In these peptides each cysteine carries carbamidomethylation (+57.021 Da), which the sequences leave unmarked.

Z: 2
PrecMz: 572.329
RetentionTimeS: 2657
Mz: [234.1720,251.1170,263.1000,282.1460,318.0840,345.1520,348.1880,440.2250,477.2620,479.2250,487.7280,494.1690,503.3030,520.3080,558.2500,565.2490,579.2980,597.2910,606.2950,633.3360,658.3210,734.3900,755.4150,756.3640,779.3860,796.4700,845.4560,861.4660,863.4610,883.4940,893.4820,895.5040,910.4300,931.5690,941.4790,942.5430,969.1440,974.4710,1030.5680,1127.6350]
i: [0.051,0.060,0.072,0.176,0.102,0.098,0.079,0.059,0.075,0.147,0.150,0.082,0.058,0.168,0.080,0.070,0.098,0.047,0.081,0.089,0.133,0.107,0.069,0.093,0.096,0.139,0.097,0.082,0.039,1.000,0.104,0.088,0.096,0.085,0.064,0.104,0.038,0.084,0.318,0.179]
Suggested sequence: LFSYLYPIK (prob. 0.95)
Formula: C59H86N10O13
Matched intensity: 35%
Bond coverage: 4 of 8
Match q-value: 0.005
Residues the ladder does not order: Y4-L5, Y6-K9
Annotated peaks:
m/z 883.4940: y(7)
m/z 1030.5680: y(8)
m/z 520.3080: y(4)
m/z 796.4700: y(6)
m/z 348.1880: b(3)

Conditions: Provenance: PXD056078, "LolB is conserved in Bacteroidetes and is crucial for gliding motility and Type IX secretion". The sample under study is from Flavobacterium johnsoniae. Digestion enzyme: trypsin. Acquisition instrument: timsTOF Pro.